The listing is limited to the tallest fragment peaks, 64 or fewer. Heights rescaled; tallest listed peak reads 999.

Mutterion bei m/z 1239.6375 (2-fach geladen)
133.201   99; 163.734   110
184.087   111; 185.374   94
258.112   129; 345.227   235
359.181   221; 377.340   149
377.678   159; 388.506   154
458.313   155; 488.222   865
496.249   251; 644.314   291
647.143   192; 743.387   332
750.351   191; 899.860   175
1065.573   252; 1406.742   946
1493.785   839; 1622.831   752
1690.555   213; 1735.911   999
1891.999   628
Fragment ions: y3 +AVR = 345.227, y4 +L = 458.313, y9 = 1065.573, y12 +PLM = 1406.742, y13 +S = 1493.785, y14 +E = 1622.831, y15 +I = 1735.911, y17 +GV = 1891.999, b3 +VMQ = 359.181, b4 +E = 488.222, b6 +VG = 644.314, b7 +V = 743.387, QE internal = 258.112
Suggested sequence: VMQEVGVIESPLMYEDSILAVR
Certainty: 99%
Monoisotopic mass: 2477.2546 Da
Mass error: +2.4 ppm
Matched intensity: 78%
Bonds covered: 11 of 21
Taxon: Homo sapiens
Neutral mass: 2477.260 Da
Order taken from the database: V1-Q3, P11-M13, Y14-I18, A20-R22

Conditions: Organism of origin: Homo sapiens. MS2 fragmentation method: HCD.